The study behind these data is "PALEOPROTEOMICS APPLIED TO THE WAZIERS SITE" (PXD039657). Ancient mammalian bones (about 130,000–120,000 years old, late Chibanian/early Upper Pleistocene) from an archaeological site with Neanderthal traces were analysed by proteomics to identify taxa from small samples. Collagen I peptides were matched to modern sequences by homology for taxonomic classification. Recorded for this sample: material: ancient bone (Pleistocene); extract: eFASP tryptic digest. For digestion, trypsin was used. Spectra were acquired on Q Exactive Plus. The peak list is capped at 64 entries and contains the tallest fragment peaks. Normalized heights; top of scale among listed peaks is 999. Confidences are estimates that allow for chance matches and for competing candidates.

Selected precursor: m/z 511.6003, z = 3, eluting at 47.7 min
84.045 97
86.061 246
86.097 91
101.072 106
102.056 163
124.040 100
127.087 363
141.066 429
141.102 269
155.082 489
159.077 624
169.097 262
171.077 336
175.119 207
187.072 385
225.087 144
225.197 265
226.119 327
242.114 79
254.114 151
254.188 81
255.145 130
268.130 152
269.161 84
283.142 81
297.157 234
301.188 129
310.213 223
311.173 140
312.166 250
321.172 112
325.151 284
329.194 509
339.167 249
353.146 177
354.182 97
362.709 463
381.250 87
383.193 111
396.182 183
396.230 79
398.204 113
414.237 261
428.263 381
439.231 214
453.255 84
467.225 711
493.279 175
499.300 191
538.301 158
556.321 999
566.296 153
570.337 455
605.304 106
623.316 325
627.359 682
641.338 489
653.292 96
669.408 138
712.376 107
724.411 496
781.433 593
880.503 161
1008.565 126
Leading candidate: GEP[+15.9949]GPAGAVGPAGAVGPR 0.70; else GEPGP[+15.9949]AGAVGPAGAVGPR 0.05
Positional isomers that this scan does not fully resolve.
Observed mass: 1531.779 Da
Peak annotations, assuming the first:
* 175.119 = y1
* 329.194 = y3
* 428.263 = y4
* 499.300 = y5
* 556.321 = y6
* 627.359 = y7
* 724.411 = y8
* 362.709 = y8 2+
* 781.433 = y9
* 880.503 = y10
* 1008.565 = y12
* 187.072 = b2
* 653.292 = b8
* 255.145 = y2-NH3
* 312.166 = y3-NH3
* 159.077 = a2
* 226.119 = internal GPA
* 268.130 = internal P[+15.9949]GP
* 283.142 = internal GPAG
* 297.157 = internal PAGA
* 339.167 = internal P[+15.9949]GPA
* 467.225 = internal P[+15.9949]GPAGA
* 84.045 = imm(E-H2O)
* 102.056 = imm(E)